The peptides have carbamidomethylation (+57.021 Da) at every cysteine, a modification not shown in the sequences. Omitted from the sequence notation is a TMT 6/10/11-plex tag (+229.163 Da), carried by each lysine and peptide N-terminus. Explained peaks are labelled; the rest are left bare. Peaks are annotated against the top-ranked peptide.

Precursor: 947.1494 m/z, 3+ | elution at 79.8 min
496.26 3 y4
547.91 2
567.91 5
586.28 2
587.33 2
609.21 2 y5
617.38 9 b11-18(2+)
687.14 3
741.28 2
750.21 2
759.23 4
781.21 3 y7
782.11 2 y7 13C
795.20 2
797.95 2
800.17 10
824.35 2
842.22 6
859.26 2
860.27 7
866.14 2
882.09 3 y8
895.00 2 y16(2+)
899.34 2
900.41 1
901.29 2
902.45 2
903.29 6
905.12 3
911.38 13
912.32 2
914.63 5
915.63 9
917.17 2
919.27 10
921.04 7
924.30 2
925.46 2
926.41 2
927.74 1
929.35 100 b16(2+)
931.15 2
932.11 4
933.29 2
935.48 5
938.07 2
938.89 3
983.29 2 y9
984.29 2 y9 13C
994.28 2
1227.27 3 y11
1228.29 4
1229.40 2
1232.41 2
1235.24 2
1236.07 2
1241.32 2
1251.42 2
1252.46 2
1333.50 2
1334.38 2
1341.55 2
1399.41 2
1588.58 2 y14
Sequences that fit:
1) YTLSGDGAGTVFTIDETTGDIHAIR - 90%
Mods: only the fixed ones
Calculated monoisotopic mass: 2838.4239 Da
Share of listed intensity explained: 44%
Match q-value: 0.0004
Source protein: Cadherin-12 (Cdh12, Q5RJH3)
Residues: 91-115
Taxon: Mus musculus
Residues the ladder does not order: Y1-G9, T10-V11, F12-I14, D15-E16, G19-D20, H22-R25

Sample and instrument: The sample was prepared from Mus musculus. Proteolysis was carried out with trypsin. Fragmentation = CID. The fragment scans are low resolution (about ±0.5 m/z).